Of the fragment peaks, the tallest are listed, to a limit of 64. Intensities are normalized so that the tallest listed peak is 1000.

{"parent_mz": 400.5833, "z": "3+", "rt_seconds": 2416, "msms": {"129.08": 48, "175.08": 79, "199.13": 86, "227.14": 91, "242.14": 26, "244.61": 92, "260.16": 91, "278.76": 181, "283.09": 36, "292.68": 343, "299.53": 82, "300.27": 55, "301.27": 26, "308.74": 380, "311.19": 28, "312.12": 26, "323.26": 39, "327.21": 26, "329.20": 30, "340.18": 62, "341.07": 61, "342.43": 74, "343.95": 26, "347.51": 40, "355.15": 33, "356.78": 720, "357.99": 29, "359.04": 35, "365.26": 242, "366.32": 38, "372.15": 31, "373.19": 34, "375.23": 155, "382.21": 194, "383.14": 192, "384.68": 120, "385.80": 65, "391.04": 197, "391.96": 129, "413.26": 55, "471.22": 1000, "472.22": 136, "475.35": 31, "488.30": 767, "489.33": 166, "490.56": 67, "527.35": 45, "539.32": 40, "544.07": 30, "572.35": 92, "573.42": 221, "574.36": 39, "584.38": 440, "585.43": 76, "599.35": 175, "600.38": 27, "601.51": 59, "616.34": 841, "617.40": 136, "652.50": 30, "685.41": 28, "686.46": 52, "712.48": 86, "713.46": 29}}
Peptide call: KGITAIQLDLK
Reliability: high
Modified residues: none; Molecular formula: C54H98N14O16; Calculated mass: 1198.7285 Da; Error: -0.4 ppm; Bonds covered: 5 of 10; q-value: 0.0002; Measured neutral mass: 1198.728 Da
Interpreted peaks: {"471.22": "b5 or b9^2", "616.34": "y5", "488.30": "y4", "356.78": "b7^2", "584.38": "b6", "308.74": "y5^2", "292.68": "b6^2", "365.26": "y6^2", "382.21": "b4-18", "599.35": "y5-17", "489.33": "y4 M+1", "375.23": "y3", "617.40": "y5 M+1", "244.61": "y4^2", "260.16": "y2", "227.14": "b5-18^2", "712.48": "b7", "585.43": "b6 M+1", "413.26": "b8^2", "129.08": "y1-18", "713.46": "b7 M+1", "600.38": "y5-17 M+1", "242.14": "y2-18"}

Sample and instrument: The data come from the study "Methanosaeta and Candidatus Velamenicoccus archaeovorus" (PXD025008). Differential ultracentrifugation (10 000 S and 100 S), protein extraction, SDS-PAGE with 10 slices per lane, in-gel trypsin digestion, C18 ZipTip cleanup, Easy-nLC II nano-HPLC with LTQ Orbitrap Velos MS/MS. The sample: run type: fraction series; organism: Methanosaeta and Candidatus Velamenicoccus archaeovorus (enrichment culture); material: cells; medium: methanogenic medium with limonene as carbon source; extract: 10 000 S pellet (10kS cells); fraction: gel slice 02. The digestion used trypsin. MS2 spectra: CID, acquired on LTQ Orbitrap Velos. Expect fragment mass errors of up to 0.5 m/z.